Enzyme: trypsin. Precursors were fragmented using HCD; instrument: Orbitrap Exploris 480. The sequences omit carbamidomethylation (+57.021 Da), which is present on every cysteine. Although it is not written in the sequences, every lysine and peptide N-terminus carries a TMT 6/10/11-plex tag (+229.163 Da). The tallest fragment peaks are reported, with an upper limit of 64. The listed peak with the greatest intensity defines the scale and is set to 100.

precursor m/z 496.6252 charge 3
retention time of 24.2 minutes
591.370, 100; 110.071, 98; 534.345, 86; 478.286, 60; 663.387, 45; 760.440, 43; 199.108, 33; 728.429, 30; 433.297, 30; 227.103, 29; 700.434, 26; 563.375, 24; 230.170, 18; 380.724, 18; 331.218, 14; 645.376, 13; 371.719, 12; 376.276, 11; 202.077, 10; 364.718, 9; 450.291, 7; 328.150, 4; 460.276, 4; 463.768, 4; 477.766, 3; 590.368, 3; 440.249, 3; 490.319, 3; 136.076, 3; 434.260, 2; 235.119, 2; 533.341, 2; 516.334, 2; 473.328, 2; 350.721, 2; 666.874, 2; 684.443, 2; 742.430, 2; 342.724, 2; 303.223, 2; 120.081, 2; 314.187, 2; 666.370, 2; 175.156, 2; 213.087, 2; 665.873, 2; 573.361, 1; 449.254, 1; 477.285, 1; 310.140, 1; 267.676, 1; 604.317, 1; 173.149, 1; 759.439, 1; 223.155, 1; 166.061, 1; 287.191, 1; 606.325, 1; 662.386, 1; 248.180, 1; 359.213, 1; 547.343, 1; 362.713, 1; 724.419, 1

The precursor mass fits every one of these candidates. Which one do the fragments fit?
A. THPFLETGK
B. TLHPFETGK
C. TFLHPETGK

Select C (TFLHPETGK).

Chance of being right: 99%
Identified fragments: 110.071 [imm. H]; 120.081 [imm. F]; 199.108 [internal-PE-28]; 227.103 [internal-PE]; 230.170 [intact tag]; 235.119 [internal-HP]; 267.676 [y3^2]; 303.223 [a1]; 310.140 [internal-PET-18]; 328.150 [internal-PET]; 331.218 [b1]; 364.718 [b4^2]; 371.719 [y5-18^2]; 376.276 [y1]; 380.724 [y5^2]; 433.297 [y2]; 440.249 [y6-18^2]; 449.254 [y6^2]; 450.291 [a2]; 460.276 [b2-18]; 477.766 [b6^2]; 478.286 [b2]; 516.334 [y3-18]; 534.345 [y3]; 563.375 [a3]; 573.361 [b3-18]; 591.370 [b3]; 645.376 [y4-18]; 663.387 [y4]; 700.434 [a4]; 728.429 [b4]; 742.430 [y5-18]; 760.440 [y5]